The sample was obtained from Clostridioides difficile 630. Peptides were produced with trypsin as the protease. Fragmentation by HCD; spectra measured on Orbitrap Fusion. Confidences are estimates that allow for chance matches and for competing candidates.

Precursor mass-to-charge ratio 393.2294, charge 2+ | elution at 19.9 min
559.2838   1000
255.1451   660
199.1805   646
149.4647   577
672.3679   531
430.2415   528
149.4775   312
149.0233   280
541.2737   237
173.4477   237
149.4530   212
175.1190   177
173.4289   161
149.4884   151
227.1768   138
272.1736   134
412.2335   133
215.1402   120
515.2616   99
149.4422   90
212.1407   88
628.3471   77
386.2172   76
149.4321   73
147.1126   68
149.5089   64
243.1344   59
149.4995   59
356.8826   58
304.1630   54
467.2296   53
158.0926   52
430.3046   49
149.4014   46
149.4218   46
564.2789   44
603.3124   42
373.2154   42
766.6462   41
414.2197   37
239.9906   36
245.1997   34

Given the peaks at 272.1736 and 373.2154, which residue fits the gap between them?
The gap comes to 101.0418. The residue that fits is threonine (T), residue mass 101.0477.

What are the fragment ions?
175.1190 = y1 | 272.1736 = y2 | 373.2154 = y3 | 430.2415 = y4 | 559.2838 = y5 | 672.3679 = y6 | 227.1768 = b2 | 158.0926 = y1-NH3 | 255.1451 = y2-NH3 | 412.2335 = y4-H2O | 541.2737 = y5-H2O | 199.1805 = a2 | 215.1402 = int(LE-CO) | 243.1344 = int(LE)

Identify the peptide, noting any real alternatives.
ILEGTPR (prob. 99%)

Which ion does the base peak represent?
The ion y5 accounts for m/z 559.2838: the last 5 residues (EGTPR), charge 1+.

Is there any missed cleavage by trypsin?
It has none.

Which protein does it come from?
Energy-coupling factor transporter ATP-binding protein EcfA1 (ecfA1, Q18CJ0), residues 221 to 227.

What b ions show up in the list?
b2.